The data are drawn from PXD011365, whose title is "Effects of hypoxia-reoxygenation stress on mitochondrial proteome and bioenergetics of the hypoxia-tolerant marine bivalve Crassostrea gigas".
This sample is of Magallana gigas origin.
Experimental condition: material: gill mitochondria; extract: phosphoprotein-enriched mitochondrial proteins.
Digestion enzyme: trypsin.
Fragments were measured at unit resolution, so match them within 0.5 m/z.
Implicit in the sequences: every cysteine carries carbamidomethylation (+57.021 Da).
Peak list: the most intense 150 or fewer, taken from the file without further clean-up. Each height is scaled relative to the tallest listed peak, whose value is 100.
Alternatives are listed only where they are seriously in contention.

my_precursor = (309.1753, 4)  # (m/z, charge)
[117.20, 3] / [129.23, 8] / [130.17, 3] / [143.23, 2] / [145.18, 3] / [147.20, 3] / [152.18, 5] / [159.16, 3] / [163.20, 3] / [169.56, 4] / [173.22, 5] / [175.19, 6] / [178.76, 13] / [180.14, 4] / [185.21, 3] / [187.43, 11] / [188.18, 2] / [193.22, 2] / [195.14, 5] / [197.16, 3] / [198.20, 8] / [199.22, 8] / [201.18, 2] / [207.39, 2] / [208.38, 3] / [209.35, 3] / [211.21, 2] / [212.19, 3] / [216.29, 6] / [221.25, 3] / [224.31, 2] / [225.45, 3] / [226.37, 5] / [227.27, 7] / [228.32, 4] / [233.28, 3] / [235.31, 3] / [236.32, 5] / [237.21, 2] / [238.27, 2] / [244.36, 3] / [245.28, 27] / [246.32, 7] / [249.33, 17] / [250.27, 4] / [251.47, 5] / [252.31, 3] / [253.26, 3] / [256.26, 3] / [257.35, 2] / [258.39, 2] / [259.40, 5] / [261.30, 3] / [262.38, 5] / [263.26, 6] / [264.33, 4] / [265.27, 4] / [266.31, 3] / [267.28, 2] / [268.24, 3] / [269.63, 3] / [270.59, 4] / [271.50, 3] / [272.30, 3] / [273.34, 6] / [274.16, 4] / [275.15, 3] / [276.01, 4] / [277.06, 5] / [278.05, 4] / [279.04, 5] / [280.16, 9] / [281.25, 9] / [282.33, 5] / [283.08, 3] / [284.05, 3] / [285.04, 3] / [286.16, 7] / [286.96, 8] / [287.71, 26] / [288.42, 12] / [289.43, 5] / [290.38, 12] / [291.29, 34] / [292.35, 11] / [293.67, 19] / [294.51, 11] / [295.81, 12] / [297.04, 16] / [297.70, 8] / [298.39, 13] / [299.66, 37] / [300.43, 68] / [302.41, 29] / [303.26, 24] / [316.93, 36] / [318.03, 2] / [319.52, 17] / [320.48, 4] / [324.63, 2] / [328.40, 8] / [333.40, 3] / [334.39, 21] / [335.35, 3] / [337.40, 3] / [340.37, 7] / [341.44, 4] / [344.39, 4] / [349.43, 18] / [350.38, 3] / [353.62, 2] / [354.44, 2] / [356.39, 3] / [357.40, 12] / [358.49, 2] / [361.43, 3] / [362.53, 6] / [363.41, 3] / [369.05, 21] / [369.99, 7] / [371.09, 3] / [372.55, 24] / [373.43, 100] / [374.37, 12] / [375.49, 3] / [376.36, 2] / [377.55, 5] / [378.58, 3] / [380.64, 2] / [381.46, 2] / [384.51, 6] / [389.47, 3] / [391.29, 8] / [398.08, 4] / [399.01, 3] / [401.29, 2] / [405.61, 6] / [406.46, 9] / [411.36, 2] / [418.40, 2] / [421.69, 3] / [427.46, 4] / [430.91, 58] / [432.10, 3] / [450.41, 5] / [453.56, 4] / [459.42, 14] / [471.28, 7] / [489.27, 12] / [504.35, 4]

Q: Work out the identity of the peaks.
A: b5 2+ = 245.28 | y5 2+ = 316.93 | y6 2+ = 373.43 | y7 2+ = 430.91 | y8 2+ = 459.42 | b5 = 489.27

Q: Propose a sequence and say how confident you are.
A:
- KSTGDIDTLKR (99%)

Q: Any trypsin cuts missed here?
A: 2 in total, after K1 and K10.

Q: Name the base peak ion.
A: m/z 373.43 is identified as y6 2+, representing the last 6 residues (IDTLKR), charge 2+.

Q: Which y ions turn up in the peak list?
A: y5, y6, y7 and y8.